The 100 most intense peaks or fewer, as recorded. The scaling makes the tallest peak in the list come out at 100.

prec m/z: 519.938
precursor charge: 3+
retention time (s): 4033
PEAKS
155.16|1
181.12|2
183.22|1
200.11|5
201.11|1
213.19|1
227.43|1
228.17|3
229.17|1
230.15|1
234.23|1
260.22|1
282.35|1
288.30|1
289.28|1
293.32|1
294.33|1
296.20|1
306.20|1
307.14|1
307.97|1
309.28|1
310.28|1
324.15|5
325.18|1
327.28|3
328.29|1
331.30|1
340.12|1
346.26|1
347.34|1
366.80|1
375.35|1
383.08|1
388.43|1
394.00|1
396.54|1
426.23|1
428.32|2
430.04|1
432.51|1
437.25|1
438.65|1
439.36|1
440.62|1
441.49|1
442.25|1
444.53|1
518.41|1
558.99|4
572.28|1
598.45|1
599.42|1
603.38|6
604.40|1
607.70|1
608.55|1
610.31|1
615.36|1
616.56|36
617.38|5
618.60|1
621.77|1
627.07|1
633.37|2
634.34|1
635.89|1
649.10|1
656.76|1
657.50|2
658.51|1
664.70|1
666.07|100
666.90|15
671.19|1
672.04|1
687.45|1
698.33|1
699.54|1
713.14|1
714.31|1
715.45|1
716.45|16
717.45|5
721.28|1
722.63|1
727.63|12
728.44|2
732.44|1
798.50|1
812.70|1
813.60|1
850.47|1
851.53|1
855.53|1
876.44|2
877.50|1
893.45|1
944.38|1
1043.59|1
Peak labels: 558.99: y9++ | 616.56: y10++ | 666.07: y11++ | 228.17: b2 | 327.28: b3 | 200.11: a2
Best match: NLVDNNRVDTEIR (0.99)
Modifications: none
Calculated mass: 1556.7907 Da
Bond coverage: 3 of 12
Protein: Polyketide cyclase (Bd3652, Q6MHA0)
Neutral mass: 1556.792 Da
Order not shown by the fragments: N1-L2, N5-R13

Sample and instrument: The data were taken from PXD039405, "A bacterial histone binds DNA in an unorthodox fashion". Conditions of this sample: organism: Bdellovibrio bacteriovorus; material: cells; extract: sucrose gradient top fraction (soluble cytosolic proteins); method: LTQ Orbitrap Velos, CID, 120 min stepped gradient. The sample was digested using trypsin. Tandem mass spectra were obtained by CID. Low-resolution MS/MS; allow 0.5 m/z on fragment masses.